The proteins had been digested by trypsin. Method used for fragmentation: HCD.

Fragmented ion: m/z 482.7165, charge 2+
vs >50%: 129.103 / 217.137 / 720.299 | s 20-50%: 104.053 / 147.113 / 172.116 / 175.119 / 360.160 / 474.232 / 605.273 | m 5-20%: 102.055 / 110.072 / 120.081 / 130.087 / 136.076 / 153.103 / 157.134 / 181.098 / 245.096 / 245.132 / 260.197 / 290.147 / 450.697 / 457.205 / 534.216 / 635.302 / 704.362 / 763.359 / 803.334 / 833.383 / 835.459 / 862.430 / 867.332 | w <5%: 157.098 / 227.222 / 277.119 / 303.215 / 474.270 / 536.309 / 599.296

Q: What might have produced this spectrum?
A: {"MIDMPSDR": "very high"}

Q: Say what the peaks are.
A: 104.053: Imm-M | 175.119: y1 | 217.137: a2 | 245.132: b2 | 290.147: y2 | 360.160: b3 | 457.205: y4-NH3 | 474.232: y4 | 605.273: y5 | 720.299: y6 | 833.383: y7

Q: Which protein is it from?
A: RNA-binding protein with serine-rich domain 1 (rnps1, Q6PG31), residues 165 to 172.

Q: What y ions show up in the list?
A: y1, y2, y4, y5, y6 and y7.

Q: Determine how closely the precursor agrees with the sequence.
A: Computed m/z 482.7150, giving +3.2 ppm error.